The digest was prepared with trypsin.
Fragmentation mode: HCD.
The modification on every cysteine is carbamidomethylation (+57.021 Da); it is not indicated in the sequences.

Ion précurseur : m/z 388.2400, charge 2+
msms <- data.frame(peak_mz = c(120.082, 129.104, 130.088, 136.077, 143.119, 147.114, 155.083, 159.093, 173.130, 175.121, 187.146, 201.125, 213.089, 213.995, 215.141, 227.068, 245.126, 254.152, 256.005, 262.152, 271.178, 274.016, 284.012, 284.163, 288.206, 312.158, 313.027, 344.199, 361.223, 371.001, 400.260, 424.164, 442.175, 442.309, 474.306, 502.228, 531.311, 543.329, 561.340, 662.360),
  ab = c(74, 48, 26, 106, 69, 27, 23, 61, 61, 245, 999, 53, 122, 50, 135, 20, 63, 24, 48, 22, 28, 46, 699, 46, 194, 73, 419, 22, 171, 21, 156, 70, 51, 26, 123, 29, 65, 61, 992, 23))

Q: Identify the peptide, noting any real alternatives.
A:
#1 TLSLVSR (prob. 99%)

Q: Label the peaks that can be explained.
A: {"187.146": "a2", "561.340": "y5", "175.121": "y1", "361.223": "y3", "215.141": "b2", "474.306": "y4", "245.126": "y2-NH3", "173.130": "internal-LS-CO", "543.329": "y5-H2O", "201.125": "internal-LS", "284.163": "b3-H2O", "262.152": "y2", "344.199": "y3-NH3"}